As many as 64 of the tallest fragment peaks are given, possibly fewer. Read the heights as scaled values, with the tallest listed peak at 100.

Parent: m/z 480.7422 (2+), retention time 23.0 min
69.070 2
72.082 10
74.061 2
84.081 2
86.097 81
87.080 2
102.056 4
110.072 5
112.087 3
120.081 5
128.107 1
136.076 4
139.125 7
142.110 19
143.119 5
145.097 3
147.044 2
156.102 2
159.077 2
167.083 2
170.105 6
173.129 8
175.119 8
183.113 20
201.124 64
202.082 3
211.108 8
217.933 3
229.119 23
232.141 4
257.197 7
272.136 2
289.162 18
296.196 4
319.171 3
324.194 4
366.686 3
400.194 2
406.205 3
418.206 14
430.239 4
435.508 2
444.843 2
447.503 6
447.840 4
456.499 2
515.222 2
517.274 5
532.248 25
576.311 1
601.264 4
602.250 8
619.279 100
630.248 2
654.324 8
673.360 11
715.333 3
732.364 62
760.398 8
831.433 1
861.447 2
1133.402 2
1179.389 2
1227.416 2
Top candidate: EVISNEGGR, confident, 99%
Modifications: none; Chemical formula: C38H65N13O16; Monoisotopic mass: 959.4672 Da; Precursor error: +2.7 ppm; Bonds covered: 8 of 8; Neutral mass: 959.470 Da; Residues the ladder does not order: none
Matched peaks: 175.119 y1; 232.141 y2; 289.162 y3; 418.206 y4; 532.248 y5; 619.279 y6; 732.364 y7; 366.686 y7++; 831.433 y8; 229.119 b2; 272.136 y3-NH3; 400.194 y4-H2O; 515.222 y5-NH3; 601.264 y6-H2O; 602.250 y6-NH3; 715.333 y7-NH3; 211.108 b2-H2O; 324.194 b3-H2O; 102.056 a1; 201.124 a2; 202.082 int. SN; 72.082 V immonium; 86.097 L/I immonium; 112.087 R-NH3 immonium

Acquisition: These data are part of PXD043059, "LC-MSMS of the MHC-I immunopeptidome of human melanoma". Material from Homo sapiens was analysed. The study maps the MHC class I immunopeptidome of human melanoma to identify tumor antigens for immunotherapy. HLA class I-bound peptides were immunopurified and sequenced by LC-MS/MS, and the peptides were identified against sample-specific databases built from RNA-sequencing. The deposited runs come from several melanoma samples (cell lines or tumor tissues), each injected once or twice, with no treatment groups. Conditions of this sample: extract: MHC class I immunoprecipitated peptides. Enzyme field: none; sample not digested. Instrument | orbitrap.